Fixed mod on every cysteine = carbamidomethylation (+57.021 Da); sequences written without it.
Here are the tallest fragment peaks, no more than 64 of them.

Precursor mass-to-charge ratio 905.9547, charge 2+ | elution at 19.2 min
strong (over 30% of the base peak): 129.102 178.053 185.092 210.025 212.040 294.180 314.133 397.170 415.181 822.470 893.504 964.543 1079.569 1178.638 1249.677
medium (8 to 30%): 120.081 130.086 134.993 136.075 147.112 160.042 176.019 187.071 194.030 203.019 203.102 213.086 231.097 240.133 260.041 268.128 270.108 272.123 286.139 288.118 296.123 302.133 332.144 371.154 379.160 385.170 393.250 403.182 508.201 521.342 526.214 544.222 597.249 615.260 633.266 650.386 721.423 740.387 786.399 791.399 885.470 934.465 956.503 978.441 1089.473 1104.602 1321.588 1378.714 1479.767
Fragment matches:
147.112 y1+ +K
294.180 y2+ +F
393.250 y3+ +V
521.342 y4+ +K
650.386 y5+ +E
721.423 y6+ +A
822.470 y7+ +T
893.504 y8+ +A
964.543 y9+ +A
1079.569 y10+ +D
1178.638 y11+ +V
1249.677 y12+ +A
1378.714 y13+ +E
1479.767 y14+ +T
740.387 y14++
231.097 b2+ +ET
332.144 b3+ +T
633.266 b6+ +TEA
129.102 y1-H2O+
130.086 y1-NH3+
213.086 b2-H2O+
314.133 b3-H2O+
415.181 b4-H2O+
544.222 b5-H2O+
615.260 b6-H2O+
203.102 a2+
187.071 internal DA
286.139 internal AVD
302.133 internal TEA
403.182 internal TTEA
120.081 imm. F
Call: ETTTEAVDAATAEKVFK
How sure: firm, 99%
Modified residues: none | Elemental formula: C78H127N19O30 | Theoretical neutral mass: 1809.8996 Da | Precursor mass error: -2.6 ppm | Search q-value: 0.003 | Protein match: Immunoglobulin G-binding protein G (spg, P06654) | Residues: 241-257 | Organism: Streptococcus sp. | Precursor neutral mass: 1809.895 Da | Peptide ends: one end was not made by the enzyme

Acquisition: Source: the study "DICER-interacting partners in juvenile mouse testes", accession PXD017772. The biological source of the sample is Mus musculus. Sample conditions: material: testis lysate; time: 17-18 days postpartum; treatment: anti-DICER immunoprecipitation; extract: immunoprecipitate, on-bead trypsin digest. Cleaved with trypsin. Acquisition: HCD on Q Exactive HF-X.